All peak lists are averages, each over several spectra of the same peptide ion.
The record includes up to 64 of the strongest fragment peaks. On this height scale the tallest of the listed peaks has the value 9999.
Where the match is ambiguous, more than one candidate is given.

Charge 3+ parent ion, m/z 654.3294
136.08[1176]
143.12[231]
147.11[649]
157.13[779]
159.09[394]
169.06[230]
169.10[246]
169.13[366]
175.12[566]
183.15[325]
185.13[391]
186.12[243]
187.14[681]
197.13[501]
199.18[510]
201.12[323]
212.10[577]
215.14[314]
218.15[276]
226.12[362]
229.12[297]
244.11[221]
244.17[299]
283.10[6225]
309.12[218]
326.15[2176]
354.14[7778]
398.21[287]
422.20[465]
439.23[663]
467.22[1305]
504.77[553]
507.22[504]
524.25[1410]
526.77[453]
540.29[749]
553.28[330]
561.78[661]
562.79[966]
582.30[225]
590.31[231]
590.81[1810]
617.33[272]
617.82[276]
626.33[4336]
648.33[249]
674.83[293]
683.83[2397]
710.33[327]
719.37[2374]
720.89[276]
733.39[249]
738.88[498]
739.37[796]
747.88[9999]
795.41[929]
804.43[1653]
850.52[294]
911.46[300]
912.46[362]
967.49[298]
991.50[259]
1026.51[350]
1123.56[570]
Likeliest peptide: Q[-17.0265]GNALGWATAGGSGFRGSRK
Conf.: firm, 99%
Modified residues: cyclisation to pyroglutamate on Q1
Intensity explained: 73%
Bonds covered: 10 of 19
Protein: Small ribosomal subunit protein uS11 (rpsK, P0A7R9)
Labelled peaks: 747.88 y(15)^2, 354.14 b(4), 283.10 b(3), 626.33 y(13)^2, 719.37 y(14)^2, 326.15 a(4), 590.81 y(12)^2, 804.43 y(16)^2, 524.25 b(6), 467.22 b(5), 739.37 y(15)-NH3^2, 157.13 int AL-CO, 540.29 y(11)^2, 439.23 y(8)-NH3^2, 147.11 y(1), 504.77 y(10)^2, 507.22 b(6)-NH3, 738.88 y(15)-H2O^2, 159.09 immonium W, 185.13 int AL, 617.82 y(13)-NH3^2, 617.33 y(13)-H2O^2, 991.50 y(10)-NH3, 648.33 precursor-H2O^3, 169.06 b(2), 582.30 y(12)-NH3^2, 244.11 int GW

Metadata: The sample originates from Escherichia coli. Ion dissociation was performed by HCD.